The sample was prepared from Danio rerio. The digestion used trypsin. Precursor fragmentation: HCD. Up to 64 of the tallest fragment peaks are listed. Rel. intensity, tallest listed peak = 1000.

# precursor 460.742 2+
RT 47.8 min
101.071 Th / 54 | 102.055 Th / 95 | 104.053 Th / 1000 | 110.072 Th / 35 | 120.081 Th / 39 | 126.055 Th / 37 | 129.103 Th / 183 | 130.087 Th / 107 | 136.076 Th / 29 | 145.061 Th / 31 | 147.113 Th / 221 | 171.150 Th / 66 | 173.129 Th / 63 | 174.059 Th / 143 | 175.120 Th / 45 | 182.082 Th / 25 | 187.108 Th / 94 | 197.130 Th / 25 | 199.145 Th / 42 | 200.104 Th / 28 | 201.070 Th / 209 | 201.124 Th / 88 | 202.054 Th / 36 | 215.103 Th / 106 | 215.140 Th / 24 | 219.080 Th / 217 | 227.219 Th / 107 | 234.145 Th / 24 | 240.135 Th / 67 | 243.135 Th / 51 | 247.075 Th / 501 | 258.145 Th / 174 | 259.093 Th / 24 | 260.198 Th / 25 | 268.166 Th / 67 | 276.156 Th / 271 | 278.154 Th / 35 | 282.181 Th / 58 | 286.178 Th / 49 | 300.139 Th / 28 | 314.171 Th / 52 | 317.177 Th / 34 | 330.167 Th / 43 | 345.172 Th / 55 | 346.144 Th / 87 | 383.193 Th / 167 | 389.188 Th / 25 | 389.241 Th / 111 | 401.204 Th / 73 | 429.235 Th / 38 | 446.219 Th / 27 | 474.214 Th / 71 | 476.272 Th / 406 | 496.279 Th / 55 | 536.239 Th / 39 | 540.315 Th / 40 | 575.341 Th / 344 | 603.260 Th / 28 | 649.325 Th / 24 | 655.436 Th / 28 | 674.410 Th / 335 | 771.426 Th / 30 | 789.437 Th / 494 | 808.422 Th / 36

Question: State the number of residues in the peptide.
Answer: 8 residues in total.

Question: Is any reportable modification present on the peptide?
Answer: Nope.

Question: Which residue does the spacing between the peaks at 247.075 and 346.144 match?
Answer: Difference 99.069, in line with valine (V) (residue mass 99.068).

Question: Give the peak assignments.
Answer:
102.055 E immonium
104.053 M immonium
129.103 y1-H2O
130.087 y1-NH3
147.113 y1
171.150 int. VV-CO
173.129 int. SI-CO
187.108 int. VS
199.145 int. VV
201.124 int. SI
215.103 int. DV
215.140 int. IE-CO
219.080 a2
243.135 int. IE
247.075 b2
258.145 y2-H2O
268.166 int. VVS-H2O
276.156 y2
286.178 int. VVS
314.171 int. DVV
330.167 int. SIE
346.144 b3
389.241 y3
401.204 int. DVVS
429.235 int. VSIE
476.272 y4
575.341 y5
674.410 y6
771.426 y7-H2O
789.437 y7

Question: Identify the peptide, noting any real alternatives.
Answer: MDVVSIEK
Conf.: 99%

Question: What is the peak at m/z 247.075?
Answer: Identity of m/z 247.075: b2 - the first 2 residues (MD), charge 1+.

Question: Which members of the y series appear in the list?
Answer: y1, y2, y3, y4, y5, y6 and y7.

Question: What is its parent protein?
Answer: Small ribosomal subunit protein eS4 (rps4x, Q642H9), residues 87 to 94.